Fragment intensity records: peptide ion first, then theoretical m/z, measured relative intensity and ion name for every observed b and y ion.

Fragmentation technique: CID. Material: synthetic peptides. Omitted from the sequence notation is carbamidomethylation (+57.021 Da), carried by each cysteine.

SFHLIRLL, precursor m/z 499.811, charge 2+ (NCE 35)
245.186:1.0 y2+
372.167:15.0 b3+
377.722:10.0 b6++
382.761:100.0 y6++
401.287:8.0 y3+
434.264:16.0 b7++
456.295:3.0 y7++
485.251:14.0 b4+
514.371:23.0 y4+
598.335:3.0 b5+
627.455:28.0 y5+
754.436:2.0 b6+
764.514:7.0 y6+

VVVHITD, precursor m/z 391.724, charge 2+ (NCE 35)
134.045:10.0 y1+
199.144:37.0 b2+
235.092:5.0 y2+
325.205:18.0 b6++
348.177:3.0 y3+
435.271:2.0 b4+
485.235:2.0 y4+
548.355:6.0 b5+
584.304:100.0 y5+
649.403:30.0 b6+
683.372:6.0 y6+

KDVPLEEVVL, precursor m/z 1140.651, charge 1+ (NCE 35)
553.334:4.0 b5+
682.377:11.0 b6+
798.461:12.0 y7+
811.420:21.0 b7+
897.529:5.0 y8+
910.488:71.0 b8+
1009.556:100.0 b9+

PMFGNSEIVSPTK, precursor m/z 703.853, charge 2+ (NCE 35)
229.101:14.0 b2+
248.160:3.0 y2+
345.213:22.0 y3+
376.169:9.0 b3+
387.224:3.0 y7++
430.740:3.0 y8++
432.245:43.0 y4+
433.190:10.0 b4+
516.272:4.0 y10++
531.314:18.0 y5+
547.233:8.0 b5+
589.806:31.0 y11++
634.265:4.0 b6+
644.398:19.0 y6+
655.326:17.0 y12++
763.308:6.0 b7+
773.440:15.0 y7+
860.472:26.0 y8+
876.392:11.0 b8+
974.515:15.0 y9+
975.460:31.0 b9+
1031.537:48.0 y10+
1062.492:12.0 b10+
1159.545:1.0 b11+
1178.605:100.0 y11+
1260.593:7.0 b12+
1309.646:11.0 y12+

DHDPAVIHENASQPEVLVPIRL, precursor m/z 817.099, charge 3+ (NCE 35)
253.093:1.0 b2+
288.203:2.0 y2+
368.120:11.0 b3+
443.214:2.0 b8++
498.340:72.0 y4+
507.736:2.0 b9++
518.332:26.0 y9++
536.210:2.0 b5+
564.757:6.0 b10++
582.361:2.0 y10++
597.408:27.0 y5+
600.276:25.0 b11++
625.877:2.0 y11++
635.278:11.0 b6+
643.792:10.0 b12++
707.821:77.0 b13++
710.492:27.0 y6+
718.417:1.0 y13++
748.362:8.0 b7+
756.347:5.0 b14++
809.561:11.0 y7+
820.869:2.0 b15++
851.468:8.0 y15++
870.403:34.0 b16++
885.421:4.0 b8+
908.010:2.0 y16++
926.945:54.0 b17++
938.603:6.0 y8+
957.544:2.0 y17++
976.479:76.0 b18++
993.063:4.0 y18++
1014.464:3.0 b9+
1025.005:1.0 b19++
1035.656:100.0 y9+
1041.589:44.0 y19++
1081.547:2.0 b20++
1128.507:2.0 b10+
1163.715:5.0 y10+
1199.544:3.0 b11+
1250.747:7.0 y11+
1286.576:4.0 b12+
1414.635:15.0 b13+
1435.827:2.0 y13+

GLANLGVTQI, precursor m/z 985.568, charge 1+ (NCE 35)
356.193:3.6 b4+
361.208:8.9 y3+
460.277:1.8 y4+
469.277:14.3 b5+
517.298:16.1 y5+
526.298:3.6 b6+
625.367:50.0 b7+
630.382:30.3 y6+
726.414:42.8 b8+
744.425:19.6 y7+
815.462:17.9 y8+
854.473:100.0 b9+

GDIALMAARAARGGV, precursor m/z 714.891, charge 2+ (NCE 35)
286.140:2.0 b3+
357.177:2.0 b4+
459.267:1.0 y5+
470.261:3.0 b5+
530.305:3.0 y6+
572.324:2.0 y12++
599.330:8.0 b12++
601.301:1.0 b6+
627.840:1.0 b13++
628.866:100.0 y13++
656.351:3.0 b14++
672.339:1.0 b7+
686.406:4.0 y7+
899.477:2.0 b9+
1041.551:1.0 b11+

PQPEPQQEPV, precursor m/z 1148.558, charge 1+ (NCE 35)
452.214:4.0 b4+
472.240:4.0 y4+
677.325:6.0 b6+
697.352:63.0 y6+
805.384:10.0 b7+
923.447:100.0 y8+
934.427:80.0 b8+
1031.479:4.0 b9+

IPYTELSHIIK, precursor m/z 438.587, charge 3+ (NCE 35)
211.144:3.0 b2+
355.732:2.0 y6++
373.281:1.0 y3+
470.777:1.0 y8++
471.240:4.0 b8++
510.340:1.0 y4+
527.782:3.0 b9++
552.308:17.0 y9++
584.324:2.0 b10++
597.372:2.0 y5+
600.835:100.0 y10++
604.298:2.0 b5+
839.499:1.0 y7+
940.546:2.0 y8+
941.473:1.0 b8+
1054.557:1.0 b9+

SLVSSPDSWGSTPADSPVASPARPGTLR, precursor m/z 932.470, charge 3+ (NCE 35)
300.192:2.0 b3+
434.262:2.0 y8++
474.256:1.0 b5+
477.778:2.0 y9++
513.296:1.0 y10++
611.357:2.0 y12++
654.873:10.0 y13++
712.386:1.0 y14++
796.431:28.0 y16++
846.955:11.0 y17++
890.471:11.0 y18++
918.982:38.0 y19++
959.447:2.0 b9+
1012.021:15.0 y20++
1016.468:1.0 b10+
1055.537:9.0 y21++
1113.051:4.0 y22++
1161.577:100.0 y23++
1204.548:9.0 b12+
1248.609:39.0 y25++
1298.144:9.0 y26++
1308.738:3.0 y13+

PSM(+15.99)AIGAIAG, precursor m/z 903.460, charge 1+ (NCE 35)
332.127:3.0 b3+
403.165:7.0 b4+
501.303:1.0 y6+
516.249:19.0 b5+
572.340:2.0 y7+
573.270:6.0 b6+
644.307:36.0 b7+
719.376:2.0 y8+
757.391:100.0 b8+
828.428:93.0 b9+

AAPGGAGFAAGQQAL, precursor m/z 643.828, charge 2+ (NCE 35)
203.139:6.1 y2+
297.156:6.1 b4+
331.198:12.1 y3+
354.177:6.1 b5+
425.214:27.3 b6+
459.256:6.1 y4+
482.236:9.1 b7+
516.278:57.5 y5+
587.315:75.7 y6+
629.304:54.5 b8+
658.352:48.5 y7+
700.341:69.7 b9+
771.378:100.0 b10+
805.420:9.1 y8+
828.400:9.1 b11+
862.442:30.3 y9+
933.479:12.1 y10+
956.458:33.3 b12+
990.500:12.1 y11+
1084.517:42.4 b13+
1155.554:12.1 b14+

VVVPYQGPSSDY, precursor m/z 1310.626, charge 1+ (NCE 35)
568.225:2.0 y5+
625.246:5.0 y6+
686.387:3.0 b6+
743.409:3.0 b7+
753.305:6.0 y7+
1013.421:100.0 y9+
1014.525:8.0 b10+
1112.490:17.0 y10+
1129.552:6.0 b11+